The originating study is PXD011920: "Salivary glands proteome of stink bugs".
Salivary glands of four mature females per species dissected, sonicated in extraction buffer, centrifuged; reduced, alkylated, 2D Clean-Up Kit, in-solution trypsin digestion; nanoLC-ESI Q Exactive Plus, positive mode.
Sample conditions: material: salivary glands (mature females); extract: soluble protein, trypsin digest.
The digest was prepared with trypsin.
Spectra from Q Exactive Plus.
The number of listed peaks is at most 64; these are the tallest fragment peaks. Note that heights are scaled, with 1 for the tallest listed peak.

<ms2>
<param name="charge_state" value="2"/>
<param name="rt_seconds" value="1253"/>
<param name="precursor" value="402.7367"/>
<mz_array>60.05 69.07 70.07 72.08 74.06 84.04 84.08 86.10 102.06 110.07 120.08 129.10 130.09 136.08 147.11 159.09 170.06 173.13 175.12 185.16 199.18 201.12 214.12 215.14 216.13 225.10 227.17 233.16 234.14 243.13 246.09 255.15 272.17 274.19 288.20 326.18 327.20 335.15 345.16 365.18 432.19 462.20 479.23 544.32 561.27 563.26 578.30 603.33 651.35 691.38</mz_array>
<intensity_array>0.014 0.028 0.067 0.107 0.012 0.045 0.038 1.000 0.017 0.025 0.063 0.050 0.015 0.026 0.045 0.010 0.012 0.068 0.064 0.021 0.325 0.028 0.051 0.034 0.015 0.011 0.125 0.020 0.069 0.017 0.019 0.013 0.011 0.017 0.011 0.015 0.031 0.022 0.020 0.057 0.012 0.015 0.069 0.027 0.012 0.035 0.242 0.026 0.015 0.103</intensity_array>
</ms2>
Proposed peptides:
1. ILVNMSK, 0.99
Mods: none
Molecular formula: C35H65N9O10S
Monoisotopic mass: 803.4575 Da
Precursor mass error: +1.7 ppm
Matched intensity: 76%
Bond coverage: 6 of 6
Neutral mass: 803.459 Da
Explained peaks: 147.11 = y1 | 234.14 = y2 | 365.18 = y3 | 479.23 = y4 | 578.30 = y5 | 691.38 = y6 | 227.17 = b2 | 129.10 = y1-H2O | 130.09 = y1-NH3 | 216.13 = y2-H2O | 462.20 = y4-NH3 | 561.27 = y5-NH3 | 199.18 = a2 | 214.12 = int VN | 246.09 = int NM | 327.20 = int LVN | 345.16 = int VNM | 432.19 = int VNMS | 60.05 = S immonium | 72.08 = V immonium | 84.08 = K-NH3 immonium | 86.10 = L/I immonium